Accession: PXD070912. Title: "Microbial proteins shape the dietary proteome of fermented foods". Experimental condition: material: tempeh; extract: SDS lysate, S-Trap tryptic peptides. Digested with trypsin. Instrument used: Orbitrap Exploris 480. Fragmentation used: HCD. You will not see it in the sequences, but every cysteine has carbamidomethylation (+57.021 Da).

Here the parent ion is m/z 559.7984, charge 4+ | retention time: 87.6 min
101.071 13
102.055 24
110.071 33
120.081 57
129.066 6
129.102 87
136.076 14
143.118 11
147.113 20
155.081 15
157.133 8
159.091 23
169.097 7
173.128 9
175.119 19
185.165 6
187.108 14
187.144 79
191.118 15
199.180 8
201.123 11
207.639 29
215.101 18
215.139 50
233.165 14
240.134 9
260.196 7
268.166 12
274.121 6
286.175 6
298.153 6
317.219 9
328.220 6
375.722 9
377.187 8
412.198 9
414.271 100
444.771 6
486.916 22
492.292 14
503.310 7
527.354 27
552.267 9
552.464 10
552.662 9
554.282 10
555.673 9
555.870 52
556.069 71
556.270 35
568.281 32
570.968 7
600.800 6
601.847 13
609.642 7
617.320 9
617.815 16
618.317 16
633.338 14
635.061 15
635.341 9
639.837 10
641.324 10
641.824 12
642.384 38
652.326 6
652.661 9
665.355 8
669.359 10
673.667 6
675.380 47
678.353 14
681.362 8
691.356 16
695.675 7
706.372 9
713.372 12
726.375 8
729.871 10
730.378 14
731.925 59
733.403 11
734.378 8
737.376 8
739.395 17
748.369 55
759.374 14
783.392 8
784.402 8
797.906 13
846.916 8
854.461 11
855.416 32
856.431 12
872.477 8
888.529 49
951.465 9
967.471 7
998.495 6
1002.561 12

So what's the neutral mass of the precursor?
Neutral mass: 2235.164 Da; formula: (m/z − 1.00728) × 4.

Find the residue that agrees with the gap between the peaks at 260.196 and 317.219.
The residue matching the gap of 57.023 is glycine (G), residue mass 57.021.

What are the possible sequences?
VDWKETPAAHVFNVDLPGLK
Posterior probability: 99%

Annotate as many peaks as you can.
  414.271 y4
  129.102 y1-H2O
  120.081 F immonium
  748.369 b13++
  642.384 y6
  110.071 H immonium
  568.281 b10++
  855.416 b15++
  207.639 y4++
  527.354 y5
  102.055 E immonium
  159.091 W immonium
  147.113 y1
  215.101 b2
  618.317 b11++ isotope
  617.815 b11++
  691.356 b12++
  759.374 b6
  187.108 a2
  797.906 b14++
  1002.561 y9
  268.166 internal-LPG
  854.461 y16++
  240.134 internal-PAA
  317.219 y3
  260.196 y2
  998.495 b9